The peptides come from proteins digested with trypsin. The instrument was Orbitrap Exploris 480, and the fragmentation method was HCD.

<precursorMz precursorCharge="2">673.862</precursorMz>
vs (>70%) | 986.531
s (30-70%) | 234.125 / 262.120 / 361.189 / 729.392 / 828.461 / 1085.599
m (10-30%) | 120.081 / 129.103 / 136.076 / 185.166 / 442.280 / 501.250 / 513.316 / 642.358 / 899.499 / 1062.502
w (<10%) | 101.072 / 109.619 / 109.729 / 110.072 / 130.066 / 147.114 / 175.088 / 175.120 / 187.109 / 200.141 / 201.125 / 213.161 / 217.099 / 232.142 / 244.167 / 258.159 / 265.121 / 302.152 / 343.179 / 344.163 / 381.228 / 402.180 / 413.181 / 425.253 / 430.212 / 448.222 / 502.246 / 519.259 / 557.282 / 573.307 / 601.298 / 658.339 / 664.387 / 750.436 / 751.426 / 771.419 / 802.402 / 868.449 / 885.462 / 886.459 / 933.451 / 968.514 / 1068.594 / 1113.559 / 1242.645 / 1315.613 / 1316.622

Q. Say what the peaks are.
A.
120.081  imm(F)
175.120  y1
187.109  VS internal
232.142  y2
234.125  a2
262.120  b2
343.179  b3-H2O
344.163  b3-NH3
361.189  b3
425.253  y4-NH3
430.212  b4-H2O
442.280  y4
448.222  b4
501.250  b5-H2O
513.316  y5
519.259  b5
601.298  b6-NH3
642.358  y6
729.392  y7
828.461  y8
899.499  y9
968.514  y10-H2O
986.531  y10
1085.599  y11

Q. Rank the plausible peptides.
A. NFVSAVSEAPLGR (prob. 99%)
Probable second peptide in the scan: IVVM[+15.9949]KDGFIQQVDSPMNLYNHPK, 4+, precursor 673.09. Ions: y1 147.114, b2 213.161, y2 244.167, y3 381.228, y5 658.339, y6 771.419, y7 885.462, y9 1113.559, y11 1315.613